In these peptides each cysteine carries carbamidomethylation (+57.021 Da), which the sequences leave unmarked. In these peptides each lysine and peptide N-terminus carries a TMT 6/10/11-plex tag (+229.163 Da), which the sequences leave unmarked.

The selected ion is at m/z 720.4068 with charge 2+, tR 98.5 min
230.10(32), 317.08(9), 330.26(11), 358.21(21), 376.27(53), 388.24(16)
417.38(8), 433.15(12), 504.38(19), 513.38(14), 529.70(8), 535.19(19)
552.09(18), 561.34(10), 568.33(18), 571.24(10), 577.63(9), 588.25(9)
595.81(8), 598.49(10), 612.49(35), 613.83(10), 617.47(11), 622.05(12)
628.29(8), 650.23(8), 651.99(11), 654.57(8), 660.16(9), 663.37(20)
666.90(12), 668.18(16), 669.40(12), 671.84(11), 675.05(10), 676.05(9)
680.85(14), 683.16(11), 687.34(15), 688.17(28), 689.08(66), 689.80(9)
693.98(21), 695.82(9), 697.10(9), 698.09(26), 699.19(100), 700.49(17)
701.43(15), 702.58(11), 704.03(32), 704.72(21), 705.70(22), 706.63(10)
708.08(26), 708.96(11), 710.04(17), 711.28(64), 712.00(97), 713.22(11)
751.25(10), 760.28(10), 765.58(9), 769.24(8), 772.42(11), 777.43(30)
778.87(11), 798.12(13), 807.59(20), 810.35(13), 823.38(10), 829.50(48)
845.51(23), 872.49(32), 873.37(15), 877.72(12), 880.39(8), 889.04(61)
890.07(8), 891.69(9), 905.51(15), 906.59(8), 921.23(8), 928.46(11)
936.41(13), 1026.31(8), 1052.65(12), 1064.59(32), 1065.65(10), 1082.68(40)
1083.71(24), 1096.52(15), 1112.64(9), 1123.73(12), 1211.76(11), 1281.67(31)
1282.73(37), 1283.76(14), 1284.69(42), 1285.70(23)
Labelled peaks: 317.08 b1 | 358.21 y1-H2O | 376.27 y1 | 388.24 b2 | 504.38 y2 | 535.19 b3 | 617.47 y3 | 663.37 b4 | 711.28 p-H2O++ | 777.43 y4 | 823.38 b5 | 905.51 y5 | 906.59 y5 13C | 936.41 b6 | 1052.65 y6 | 1064.59 b7 | 1065.65 b7 13C | 1123.73 y7
ID: SAFQCLQK
Posterior probability: 0.99
Not ruled out: none close
Modifications: only the fixed ones | Elemental formula: C58[13C]8H108N14[15N]2O17S | Error: -1.2 ppm | Intensity explained: 20% | Bonds covered: 7 of 7 | Species: Homo sapiens | Order taken from the database: none

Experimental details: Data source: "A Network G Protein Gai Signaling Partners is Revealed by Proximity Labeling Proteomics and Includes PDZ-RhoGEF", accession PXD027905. Sample from Homo sapiens. Cleavage enzyme: trypsin. Instrument: Orbitrap Fusion, CID. Fragment tolerance: 0.5 m/z.